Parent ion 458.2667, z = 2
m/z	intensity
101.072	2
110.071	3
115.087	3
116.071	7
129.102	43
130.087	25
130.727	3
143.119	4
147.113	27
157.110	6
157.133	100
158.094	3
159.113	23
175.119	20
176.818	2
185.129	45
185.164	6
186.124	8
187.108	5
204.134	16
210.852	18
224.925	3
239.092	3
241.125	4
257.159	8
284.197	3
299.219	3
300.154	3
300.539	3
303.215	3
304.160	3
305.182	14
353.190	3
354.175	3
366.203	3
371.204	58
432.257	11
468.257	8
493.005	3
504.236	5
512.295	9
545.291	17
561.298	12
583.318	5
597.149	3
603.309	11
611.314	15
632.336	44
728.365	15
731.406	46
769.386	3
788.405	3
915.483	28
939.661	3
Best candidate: AIVAEERK
Conf.: secure, 99%
Alternative assignments: none in contention
Mods: none | Explained intensity: 50% | Bonds covered: 6 of 7 | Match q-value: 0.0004 | Organism: Bacillus subtilis | Residues the ladder does not order: A1-I2
Fragment ions:
101.072	2	unknown
110.071	3	unknown
115.087	3	unknown
116.071	7	unknown
129.102	43	y1-H2O
130.087	25	y1-NH3
130.727	3	unknown
143.119	4	unknown
147.113	27	y1
157.110	6	unknown
157.133	100	a2
158.094	3	unknown
159.113	23	unknown
175.119	20	unknown
176.818	2	unknown
185.129	45	b2
185.164	6	unknown
186.124	8	unknown
187.108	5	unknown
204.134	16	unknown
210.852	18	unknown
224.925	3	unknown
239.092	3	unknown
241.125	4	unknown
257.159	8	unknown
284.197	3	b3
299.219	3	unknown
300.154	3	int(VAE)
300.539	3	unknown
303.215	3	y2
304.160	3	unknown
305.182	14	unknown
353.190	3	unknown
354.175	3	unknown
366.203	3	y6²⁺
371.204	58	unknown
432.257	11	y3
468.257	8	unknown
493.005	3	unknown
504.236	5	unknown
512.295	9	unknown
545.291	17	unknown
561.298	12	y4
583.318	5	unknown
597.149	3	unknown
603.309	11	unknown
611.314	15	unknown
632.336	44	y5
728.365	15	unknown
731.406	46	y6
769.386	3	unknown
788.405	3	unknown
915.483	28	unknown
939.661	3	unknown

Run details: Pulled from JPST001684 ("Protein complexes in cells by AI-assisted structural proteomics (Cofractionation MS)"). Origin (species): Bacillus subtilis subsp. subtilis str. 168. Sample details: strain: 168. Proteolytic enzyme: trypsin. MS instrument: Q Exactive.